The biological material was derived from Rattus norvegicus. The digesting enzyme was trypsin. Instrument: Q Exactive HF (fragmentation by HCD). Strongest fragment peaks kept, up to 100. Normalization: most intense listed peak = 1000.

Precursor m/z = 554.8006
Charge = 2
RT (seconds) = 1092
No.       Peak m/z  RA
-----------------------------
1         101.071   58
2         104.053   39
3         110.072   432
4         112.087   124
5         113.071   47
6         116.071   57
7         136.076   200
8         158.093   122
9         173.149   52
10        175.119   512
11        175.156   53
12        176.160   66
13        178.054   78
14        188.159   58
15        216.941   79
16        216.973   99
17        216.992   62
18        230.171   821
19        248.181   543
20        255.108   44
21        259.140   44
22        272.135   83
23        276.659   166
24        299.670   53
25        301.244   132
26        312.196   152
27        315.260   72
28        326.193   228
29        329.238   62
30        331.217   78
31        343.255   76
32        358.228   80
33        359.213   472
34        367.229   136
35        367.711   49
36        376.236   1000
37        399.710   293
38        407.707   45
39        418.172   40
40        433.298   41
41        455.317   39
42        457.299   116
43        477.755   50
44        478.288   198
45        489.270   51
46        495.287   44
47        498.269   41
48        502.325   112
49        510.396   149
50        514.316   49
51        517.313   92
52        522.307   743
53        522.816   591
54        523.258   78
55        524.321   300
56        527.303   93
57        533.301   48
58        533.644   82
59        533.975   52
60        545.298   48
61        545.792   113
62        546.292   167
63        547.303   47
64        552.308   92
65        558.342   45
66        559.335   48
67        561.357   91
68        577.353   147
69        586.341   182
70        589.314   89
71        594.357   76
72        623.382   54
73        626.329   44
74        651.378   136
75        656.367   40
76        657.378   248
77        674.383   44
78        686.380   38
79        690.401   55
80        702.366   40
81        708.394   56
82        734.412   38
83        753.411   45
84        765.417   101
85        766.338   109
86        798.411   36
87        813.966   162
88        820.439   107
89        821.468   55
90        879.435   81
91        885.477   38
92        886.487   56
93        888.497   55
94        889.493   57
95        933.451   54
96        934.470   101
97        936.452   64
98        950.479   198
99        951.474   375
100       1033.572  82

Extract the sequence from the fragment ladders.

Neutral mass 1107.587 Da (precursor m/z 554.8006, 2+).

y ions in order from the C-terminus, measured from water plus a proton (19.018):
y1 175.119: +156.101 = R
y? 523.258: +348.139 = an unread stretch
y? 766.338: +243.080 = possibly D + Q, or E + N
MH+ minus the last y ion: 342.26 = L/I with the terminal +229.16

b series from the N-terminal end, starting value H+ (1.007):
b1 343.255: +342.248 = L/I with the terminal +229.16
b2 457.299: +114.044 = N
b3 586.341: +129.042 = E
b4 657.378: +71.037 = A
b5 820.439: +163.061 = Y
Spacing between the final b ion and MH+ minus water: 270.14 = possibly N + R

b 820.439 plus y 175.119 differs from the neutral mass plus two protons by 114.04 = N

The matching peptide is (+229.16)-LNEAYNR; 1107.588 Da is its calculated mass. Caveat: nothing in these steps tells L from I.

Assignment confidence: confident
Fragment annotation: 230.171 (intact tag) | 175.119 (y1+) | 657.378 (b4+) | 136.076 (imm(Y)) | 586.341 (b3+) | 546.292 (parent-NH3++) | 112.087 (imm(R-NH3)) | 158.093 (y1-NH3+) | 457.299 (b2+) | 545.792 (parent-H2O++) | 766.338 (y6+) | 820.439 (b5+) | 272.135 (y2-NH3+) | 523.258 (y4+) | 343.255 (b1+) | 315.260 (a1+) | 558.342 (a3+)